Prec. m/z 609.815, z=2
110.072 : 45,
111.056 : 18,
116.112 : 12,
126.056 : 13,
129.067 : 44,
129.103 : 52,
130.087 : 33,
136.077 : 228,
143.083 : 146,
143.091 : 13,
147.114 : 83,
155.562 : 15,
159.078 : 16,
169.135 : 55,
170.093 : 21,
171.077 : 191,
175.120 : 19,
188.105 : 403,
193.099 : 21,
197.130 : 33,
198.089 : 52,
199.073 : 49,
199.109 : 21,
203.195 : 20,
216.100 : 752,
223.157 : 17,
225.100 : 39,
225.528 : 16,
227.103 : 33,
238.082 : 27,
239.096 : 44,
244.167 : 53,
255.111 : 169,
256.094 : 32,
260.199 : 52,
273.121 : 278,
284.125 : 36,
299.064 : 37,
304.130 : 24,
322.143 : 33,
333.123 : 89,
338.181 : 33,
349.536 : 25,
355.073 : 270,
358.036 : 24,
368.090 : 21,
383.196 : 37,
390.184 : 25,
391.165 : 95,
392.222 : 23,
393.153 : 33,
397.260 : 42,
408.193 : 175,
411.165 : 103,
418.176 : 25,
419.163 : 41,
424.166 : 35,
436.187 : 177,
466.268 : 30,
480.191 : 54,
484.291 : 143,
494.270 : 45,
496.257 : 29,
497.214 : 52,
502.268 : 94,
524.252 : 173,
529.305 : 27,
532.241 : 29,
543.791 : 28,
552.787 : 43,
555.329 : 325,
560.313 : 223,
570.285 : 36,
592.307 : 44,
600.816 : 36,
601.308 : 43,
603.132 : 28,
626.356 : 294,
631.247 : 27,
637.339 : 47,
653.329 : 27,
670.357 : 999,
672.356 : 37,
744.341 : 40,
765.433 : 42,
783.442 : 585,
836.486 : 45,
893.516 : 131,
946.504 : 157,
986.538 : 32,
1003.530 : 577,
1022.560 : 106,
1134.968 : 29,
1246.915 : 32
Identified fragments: {"y1": 147.114, "y2": 260.199, "y3": 397.260, "y4": 484.291, "y5": 555.329, "y6": 670.357, "y7": 783.442, "y7++": 392.222, "y8": 946.504, "y9": 1003.530, "y9++": 502.268, "y10++": 552.787, "b2": 216.100, "b3": 273.121, "b4": 436.187, "y1-H2O": 129.103, "y1-NH3": 130.087, "y6-NH3": 653.329, "y7-H2O": 765.433, "y10-H2O++": 543.791, "b2-H2O": 198.089, "b2-NH3": 199.073, "b3-H2O": 255.111, "b3-NH3": 256.094, "b4-H2O": 418.176, "b4-NH3": 419.163, "b5-NH3": 532.241, "a2": 188.105, "a4": 408.193, "int(TG)": 159.078, "int(SH)": 225.100, "int(TGY-H2O)": 304.130, "int(TGY)": 322.143, "int(N[Deamidated]ASH)": 411.165, "immonium H": 110.072, "immonium Y": 136.077}
Call: NTGYIN[Deamidated]ASHIK
Est. probability: 0.99
Calculated monoisotopic mass: 1217.6041 Da | Precursor neutral mass: 1217.615 Da | Order not fixed by the main ion series: none

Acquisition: The biological source of the sample is Homo sapiens. Fragmentation method: HCD.